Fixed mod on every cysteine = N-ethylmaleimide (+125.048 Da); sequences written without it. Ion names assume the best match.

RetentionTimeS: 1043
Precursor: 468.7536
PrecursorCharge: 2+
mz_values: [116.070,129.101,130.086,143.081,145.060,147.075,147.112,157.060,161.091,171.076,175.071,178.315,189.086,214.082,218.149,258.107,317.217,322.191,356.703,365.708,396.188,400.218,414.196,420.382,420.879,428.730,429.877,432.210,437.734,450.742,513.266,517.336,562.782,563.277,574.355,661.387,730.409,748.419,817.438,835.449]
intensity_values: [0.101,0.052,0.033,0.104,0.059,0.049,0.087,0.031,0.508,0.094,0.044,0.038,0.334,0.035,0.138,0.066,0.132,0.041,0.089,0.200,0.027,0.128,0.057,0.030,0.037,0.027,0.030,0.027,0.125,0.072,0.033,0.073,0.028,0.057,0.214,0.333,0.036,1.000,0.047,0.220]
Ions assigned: 129.101 (y(1)-H2O), 130.086 (y(1)-NH3), 145.060 (int SG), 147.075 (int SS-CO), 147.112 (y(1)), 157.060 (int SS-H2O), 161.091 (a(2)), 171.076 (b(2)-H2O), 175.071 (int SS), 189.086 (b(2)), 218.149 (y(2)), 258.107 (b(3)-H2O), 317.217 (y(3)), 322.191 (y(7)-H2O(2+)), 365.708 (y(8)-H2O(2+)), 517.336 (y(5)), 574.355 (y(6)), 661.387 (y(7)), 730.409 (y(8)-H2O), 748.419 (y(8)), 817.438 (y(9)-H2O), 835.449 (y(9))
Best candidate: TSSSGSIVAK (99%)
Formula: C38H69N11O16; Calculated monoisotopic mass: 935.4924 Da; Explained intensity: 78%; Bonds covered: 8 of 9; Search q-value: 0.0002; Precursor neutral mass: 935.493 Da; Residues the ladder does not order: S6-I7

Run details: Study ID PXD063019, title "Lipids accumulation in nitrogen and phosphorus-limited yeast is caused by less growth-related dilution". The study's record names Yarrowia lipolytica and Rhodotorula toruloides. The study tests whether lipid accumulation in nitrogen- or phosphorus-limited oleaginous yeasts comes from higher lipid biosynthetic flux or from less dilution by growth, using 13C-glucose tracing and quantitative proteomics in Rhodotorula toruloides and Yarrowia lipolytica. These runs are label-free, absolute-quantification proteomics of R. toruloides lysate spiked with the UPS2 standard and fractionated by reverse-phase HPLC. Sample details: strain: IFO0880; material: cells; method: label-free data-dependent acquisition, Orbitrap Fusion Lumos. Protein cleavage by trypsin. Fragmentation technique: HCD.